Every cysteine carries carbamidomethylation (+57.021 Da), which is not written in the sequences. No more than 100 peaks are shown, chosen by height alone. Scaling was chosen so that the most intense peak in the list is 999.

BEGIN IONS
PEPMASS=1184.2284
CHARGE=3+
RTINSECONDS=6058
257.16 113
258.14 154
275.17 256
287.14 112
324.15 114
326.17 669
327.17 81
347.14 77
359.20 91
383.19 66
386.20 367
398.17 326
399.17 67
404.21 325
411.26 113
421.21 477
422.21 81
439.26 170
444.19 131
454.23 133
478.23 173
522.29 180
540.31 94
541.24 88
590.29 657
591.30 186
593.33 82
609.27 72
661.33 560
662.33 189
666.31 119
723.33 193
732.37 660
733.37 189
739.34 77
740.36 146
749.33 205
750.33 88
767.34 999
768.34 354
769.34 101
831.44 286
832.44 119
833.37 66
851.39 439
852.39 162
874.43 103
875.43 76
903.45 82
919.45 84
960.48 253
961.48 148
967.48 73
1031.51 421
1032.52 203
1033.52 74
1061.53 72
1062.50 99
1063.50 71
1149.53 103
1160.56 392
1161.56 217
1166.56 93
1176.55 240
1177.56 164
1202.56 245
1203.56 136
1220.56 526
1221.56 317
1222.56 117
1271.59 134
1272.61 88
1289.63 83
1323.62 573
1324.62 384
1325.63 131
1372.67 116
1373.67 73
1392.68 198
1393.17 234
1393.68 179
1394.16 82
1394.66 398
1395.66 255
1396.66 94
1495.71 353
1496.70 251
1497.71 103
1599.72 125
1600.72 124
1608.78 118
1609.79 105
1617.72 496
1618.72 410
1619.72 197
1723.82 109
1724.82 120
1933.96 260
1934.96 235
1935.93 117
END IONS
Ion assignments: y2-18 (257.16), y2-17 (258.14), y2 (275.17), y4-17^2 (287.14), internal PPE (324.15), internal PLD (326.17), internal PLD+i (327.17), b4 (347.14), internal PPTS (383.19), y3-18 (386.20), internal PDGQ (398.17), internal PDGQ+i (399.17), y3 (404.21), internal PPPE (421.21), internal PPPE+i (422.21), internal PLDL (439.26), b5 (444.19), internal QPLD (454.23), internal PLDLT (540.31), b6 (541.24), y4 (590.29), y4+i (591.30), y5 (661.33), y5+i (662.33), y6 (732.37), y6+i (733.37), a8 (739.34), b8-18 (749.33), b8-18+i (750.33), b8 (767.34), b8+i (768.34), b8+2i (769.34), y7 (831.44), y7+i (832.44), y8 (960.48), y8+i (961.48), y17^2 (967.48), y9 (1031.51), y9+i (1032.52), y9+2i (1033.52), b11 (1062.50), b11+i (1063.50), b12 (1149.53), y10 (1160.56), y10+i (1161.56), b13-18 (1202.56), b13-18+i (1203.56), b13 (1220.56), b13+i (1221.56), b13+2i (1222.56), y11 (1323.62), y11+i (1324.62), y11+2i (1325.63), y26^2 (1392.68), y26^2+i (1393.17), y26^2+2i (1393.68), y12 (1394.66), y12+i (1395.66), y12+2i (1396.66), y13 (1495.71), y13+i (1496.70), y13+2i (1497.71), b17-18 (1599.72), b17-18+i (1600.72), y14 (1608.78), y14+i (1609.79), b17 (1617.72), b17+i (1618.72), b17+2i (1619.72), y15 (1723.82), y15+i (1724.82), y17 (1933.96), y17+i (1934.96)
Assignment: ASMGPPPEPPTSAPDGQPLDLTAYEAEVAAWEQK (confidence 99%)
Modifications: none | Monoisotopic mass: 3549.6610 Da | Precursor error: +0.7 ppm | Intensity explained: 83% | Bonds covered: 22 of 33 | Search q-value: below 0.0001 | Order taken from the database: A1-G4, P7-E8, P9-T11, P14-Q17, P18-L19, Q33-K34

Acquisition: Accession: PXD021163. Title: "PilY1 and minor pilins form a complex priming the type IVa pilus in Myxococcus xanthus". The origin of the sample is Myxococcus xanthus DK 1622. The sample: strain: DK1622 derivative. The protease used was trypsin. Acquired on Q Exactive.